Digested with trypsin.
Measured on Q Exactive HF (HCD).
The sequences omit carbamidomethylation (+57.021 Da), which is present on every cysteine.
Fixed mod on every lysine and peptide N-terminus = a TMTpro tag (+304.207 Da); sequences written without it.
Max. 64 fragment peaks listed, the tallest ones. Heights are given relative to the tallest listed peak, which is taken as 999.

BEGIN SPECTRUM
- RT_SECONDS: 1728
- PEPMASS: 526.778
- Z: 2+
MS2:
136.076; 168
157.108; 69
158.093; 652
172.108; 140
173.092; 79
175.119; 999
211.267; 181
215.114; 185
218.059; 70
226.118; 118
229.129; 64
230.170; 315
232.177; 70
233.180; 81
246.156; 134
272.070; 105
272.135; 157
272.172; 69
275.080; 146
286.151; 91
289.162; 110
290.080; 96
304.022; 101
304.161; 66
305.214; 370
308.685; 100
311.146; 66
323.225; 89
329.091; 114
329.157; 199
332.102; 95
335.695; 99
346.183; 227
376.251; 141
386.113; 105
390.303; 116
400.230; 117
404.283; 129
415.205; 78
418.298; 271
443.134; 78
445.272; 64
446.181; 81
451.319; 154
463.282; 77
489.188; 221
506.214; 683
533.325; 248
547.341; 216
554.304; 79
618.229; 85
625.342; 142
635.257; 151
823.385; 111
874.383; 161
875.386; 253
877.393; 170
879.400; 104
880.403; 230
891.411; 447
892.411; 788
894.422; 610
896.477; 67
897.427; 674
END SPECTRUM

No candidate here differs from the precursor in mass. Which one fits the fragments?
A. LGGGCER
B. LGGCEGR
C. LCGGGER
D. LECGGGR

The answer is D. The b and y ion matches total 4 for A, 3 for B, 4 for C and 7 for D.

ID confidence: very strong, 99%
Explained peaks: y_1 (175.119), y_3 (289.162), y_4 (346.183), y_5 (506.214), y_6 (635.257), b_1 (418.298), b_2 (547.341), y_1-H2O (157.108), y_1-NH3 (158.093), y_2-NH3 (215.114), y_3-NH3 (272.135), y_4-NH3 (329.157), y_5-NH3 (489.188), y_6-NH3 (618.229), a_1 (390.303), int. CGG (275.080), int. CGGG (332.102), intact tag (305.214)